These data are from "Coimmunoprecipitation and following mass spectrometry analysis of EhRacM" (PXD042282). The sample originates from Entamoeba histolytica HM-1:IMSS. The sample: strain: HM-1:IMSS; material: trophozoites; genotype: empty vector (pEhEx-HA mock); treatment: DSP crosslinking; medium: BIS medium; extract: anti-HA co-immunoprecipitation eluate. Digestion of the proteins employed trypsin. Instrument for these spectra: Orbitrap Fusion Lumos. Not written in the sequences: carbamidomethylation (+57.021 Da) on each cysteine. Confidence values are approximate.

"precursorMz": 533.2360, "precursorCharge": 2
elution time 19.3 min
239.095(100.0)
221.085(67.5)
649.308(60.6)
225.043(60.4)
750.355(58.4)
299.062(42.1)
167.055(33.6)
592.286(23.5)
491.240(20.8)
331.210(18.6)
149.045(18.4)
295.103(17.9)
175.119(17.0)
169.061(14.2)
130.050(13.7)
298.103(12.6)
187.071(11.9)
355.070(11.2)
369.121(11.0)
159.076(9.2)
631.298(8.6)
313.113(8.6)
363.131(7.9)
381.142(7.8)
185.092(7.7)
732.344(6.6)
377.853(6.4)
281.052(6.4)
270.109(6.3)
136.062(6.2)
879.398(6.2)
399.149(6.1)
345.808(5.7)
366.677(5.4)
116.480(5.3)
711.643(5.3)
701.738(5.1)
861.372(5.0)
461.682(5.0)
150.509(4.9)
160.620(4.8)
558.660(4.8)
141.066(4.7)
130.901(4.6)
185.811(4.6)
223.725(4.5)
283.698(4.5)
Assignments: 159.076 -> a2, 169.061 -> b2-18, 175.119 -> y1, 187.071 -> b2, 298.103 -> b3-18, 331.210 -> y3, 366.677 -> y7-18(2+), 399.149 -> b4-18, 491.240 -> y4, 592.286 -> y5, 631.298 -> y6-18, 649.308 -> y6, 732.344 -> y7-18, 750.355 -> y7, 879.398 -> y8
Best hit: EGETGTCGVR (confident, 99%)
Modified residues: only the fixed ones
Formula: C40H68N14O18S
Calculated mass: 1064.4557 Da
Backbone bonds with an ion: 7 of 9
Source protein: Radical SAM domain protein (EHI_065810, C4LZZ7)
Protein positions: 32-41
Observed mass: 1064.457 Da